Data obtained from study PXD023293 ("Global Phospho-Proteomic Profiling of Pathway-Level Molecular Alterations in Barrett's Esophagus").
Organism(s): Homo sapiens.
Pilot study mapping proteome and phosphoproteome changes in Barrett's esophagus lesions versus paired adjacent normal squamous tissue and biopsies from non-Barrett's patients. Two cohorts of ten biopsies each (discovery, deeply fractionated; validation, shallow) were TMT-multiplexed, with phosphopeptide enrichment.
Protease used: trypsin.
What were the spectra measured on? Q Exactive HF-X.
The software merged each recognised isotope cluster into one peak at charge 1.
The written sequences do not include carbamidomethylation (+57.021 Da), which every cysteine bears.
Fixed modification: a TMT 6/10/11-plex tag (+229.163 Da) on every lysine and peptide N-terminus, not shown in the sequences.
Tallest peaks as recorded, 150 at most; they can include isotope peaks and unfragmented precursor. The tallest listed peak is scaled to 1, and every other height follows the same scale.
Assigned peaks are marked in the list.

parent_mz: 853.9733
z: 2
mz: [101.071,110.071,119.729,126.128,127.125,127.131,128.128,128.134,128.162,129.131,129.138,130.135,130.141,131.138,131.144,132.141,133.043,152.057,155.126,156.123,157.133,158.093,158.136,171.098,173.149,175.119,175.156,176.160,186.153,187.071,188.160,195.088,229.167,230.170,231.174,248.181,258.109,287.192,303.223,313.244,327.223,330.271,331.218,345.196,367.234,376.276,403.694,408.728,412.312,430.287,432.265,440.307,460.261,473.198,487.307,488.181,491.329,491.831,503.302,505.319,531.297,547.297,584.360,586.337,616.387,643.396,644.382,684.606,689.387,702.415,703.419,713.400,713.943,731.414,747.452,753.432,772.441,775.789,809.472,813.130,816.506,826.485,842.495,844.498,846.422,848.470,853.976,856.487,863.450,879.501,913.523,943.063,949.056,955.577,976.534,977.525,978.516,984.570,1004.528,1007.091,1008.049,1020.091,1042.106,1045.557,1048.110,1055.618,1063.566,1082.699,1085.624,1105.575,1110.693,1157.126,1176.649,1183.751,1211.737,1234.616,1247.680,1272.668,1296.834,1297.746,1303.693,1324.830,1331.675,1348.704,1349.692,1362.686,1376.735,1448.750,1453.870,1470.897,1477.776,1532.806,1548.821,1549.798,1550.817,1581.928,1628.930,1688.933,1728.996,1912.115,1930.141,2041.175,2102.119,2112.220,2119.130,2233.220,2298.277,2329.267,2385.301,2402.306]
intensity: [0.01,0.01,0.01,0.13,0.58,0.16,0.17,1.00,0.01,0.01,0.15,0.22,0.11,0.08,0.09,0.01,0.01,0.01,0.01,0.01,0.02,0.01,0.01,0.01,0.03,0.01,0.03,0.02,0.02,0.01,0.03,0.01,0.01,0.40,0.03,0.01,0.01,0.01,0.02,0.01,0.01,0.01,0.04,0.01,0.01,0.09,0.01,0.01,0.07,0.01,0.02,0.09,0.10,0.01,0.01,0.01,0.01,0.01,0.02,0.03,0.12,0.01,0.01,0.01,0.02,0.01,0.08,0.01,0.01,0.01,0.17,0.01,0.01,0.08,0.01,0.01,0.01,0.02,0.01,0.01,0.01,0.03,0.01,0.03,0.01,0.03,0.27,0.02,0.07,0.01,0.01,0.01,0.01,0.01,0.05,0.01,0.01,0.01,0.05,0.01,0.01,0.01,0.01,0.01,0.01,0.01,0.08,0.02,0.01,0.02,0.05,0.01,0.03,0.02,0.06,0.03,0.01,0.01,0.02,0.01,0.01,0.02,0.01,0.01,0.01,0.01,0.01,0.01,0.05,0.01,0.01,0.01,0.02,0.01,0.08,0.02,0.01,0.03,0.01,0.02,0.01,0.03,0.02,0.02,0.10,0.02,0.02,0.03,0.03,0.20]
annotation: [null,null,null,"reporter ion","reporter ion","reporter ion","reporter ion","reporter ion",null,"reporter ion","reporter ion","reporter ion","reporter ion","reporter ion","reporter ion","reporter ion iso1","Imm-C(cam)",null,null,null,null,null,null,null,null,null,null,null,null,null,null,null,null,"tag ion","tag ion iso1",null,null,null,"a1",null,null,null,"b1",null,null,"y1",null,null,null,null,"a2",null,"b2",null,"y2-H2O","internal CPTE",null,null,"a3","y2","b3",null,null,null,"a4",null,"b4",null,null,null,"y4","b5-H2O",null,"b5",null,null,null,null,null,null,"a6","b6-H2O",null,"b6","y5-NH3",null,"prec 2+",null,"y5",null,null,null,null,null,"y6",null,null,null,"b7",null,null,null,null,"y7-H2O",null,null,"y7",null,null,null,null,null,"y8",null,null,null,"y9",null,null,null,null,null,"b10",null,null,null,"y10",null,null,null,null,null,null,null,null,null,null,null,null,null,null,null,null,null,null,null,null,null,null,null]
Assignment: TEAISLCPTEK
Est. probability: 0.99
Lower-ranked matches: nothing close
Mods: only the fixed ones
Molecular formula: C68[13C]8H129N15[15N]2O24S
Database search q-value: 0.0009
From protein: Mitochondrial import receptor subunit TOM70 (TOMM70, O94826)
Residues: 138-148
Organism: Homo sapiens
Order not fixed by the main ion series: P8-T9